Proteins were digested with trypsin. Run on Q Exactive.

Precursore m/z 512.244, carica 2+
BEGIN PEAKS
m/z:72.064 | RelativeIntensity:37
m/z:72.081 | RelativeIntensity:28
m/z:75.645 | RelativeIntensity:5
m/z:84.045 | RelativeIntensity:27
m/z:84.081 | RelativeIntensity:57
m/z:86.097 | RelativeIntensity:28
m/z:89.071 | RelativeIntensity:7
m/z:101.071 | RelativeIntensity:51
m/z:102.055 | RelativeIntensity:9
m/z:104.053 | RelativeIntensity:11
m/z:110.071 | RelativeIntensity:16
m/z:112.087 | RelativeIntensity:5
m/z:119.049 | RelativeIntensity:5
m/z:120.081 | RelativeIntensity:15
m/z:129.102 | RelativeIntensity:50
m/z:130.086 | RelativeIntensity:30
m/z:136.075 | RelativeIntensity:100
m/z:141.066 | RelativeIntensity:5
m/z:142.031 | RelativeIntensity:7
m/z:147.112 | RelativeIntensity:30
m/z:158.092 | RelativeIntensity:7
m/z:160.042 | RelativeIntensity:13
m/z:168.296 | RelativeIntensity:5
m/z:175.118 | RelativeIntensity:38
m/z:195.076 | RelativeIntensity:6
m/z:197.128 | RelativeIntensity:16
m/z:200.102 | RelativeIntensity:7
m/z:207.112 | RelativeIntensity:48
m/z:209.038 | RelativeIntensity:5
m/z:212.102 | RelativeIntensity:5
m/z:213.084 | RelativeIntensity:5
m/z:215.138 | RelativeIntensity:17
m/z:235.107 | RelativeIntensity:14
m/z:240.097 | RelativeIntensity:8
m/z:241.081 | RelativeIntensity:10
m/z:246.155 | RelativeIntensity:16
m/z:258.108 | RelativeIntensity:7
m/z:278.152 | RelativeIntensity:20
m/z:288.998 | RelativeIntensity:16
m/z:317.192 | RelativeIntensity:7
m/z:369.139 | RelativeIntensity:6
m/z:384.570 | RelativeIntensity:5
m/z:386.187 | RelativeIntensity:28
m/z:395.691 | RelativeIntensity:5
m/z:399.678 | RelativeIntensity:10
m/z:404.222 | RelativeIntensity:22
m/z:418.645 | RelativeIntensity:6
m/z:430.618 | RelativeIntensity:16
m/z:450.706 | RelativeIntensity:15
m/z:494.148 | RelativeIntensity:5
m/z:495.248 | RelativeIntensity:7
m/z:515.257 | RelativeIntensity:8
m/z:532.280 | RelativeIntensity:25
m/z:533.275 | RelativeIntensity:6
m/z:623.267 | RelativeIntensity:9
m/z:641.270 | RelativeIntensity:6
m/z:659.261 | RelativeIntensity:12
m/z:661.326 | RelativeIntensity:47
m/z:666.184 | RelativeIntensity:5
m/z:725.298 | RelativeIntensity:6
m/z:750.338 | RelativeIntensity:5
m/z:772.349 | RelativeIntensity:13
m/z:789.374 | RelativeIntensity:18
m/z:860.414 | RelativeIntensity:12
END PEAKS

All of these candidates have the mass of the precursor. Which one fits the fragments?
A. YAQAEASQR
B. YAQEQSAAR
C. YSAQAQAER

Candidate B: YAQEQSAAR. Counting the matched b and y ions gives 5 for A, 9 for B and 2 for C.

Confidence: 99%
Ion assignments:
m/z 136.075: Imm-Y
m/z 101.071: Imm-Q
m/z 207.112: a2
m/z 661.326: y6
m/z 175.118: y1
m/z 386.187: y7-H2O++
m/z 84.045: Imm-E-H2O
m/z 532.280: y5
m/z 404.222: y4
m/z 789.374: y7
m/z 246.155: y2
m/z 235.107: b2
m/z 772.349: y7-NH3
m/z 860.414: y8
m/z 102.055: Imm-E
m/z 515.257: y5-NH3
m/z 317.192: y3
m/z 158.092: y1-NH3
m/z 112.087: Imm-R-NH3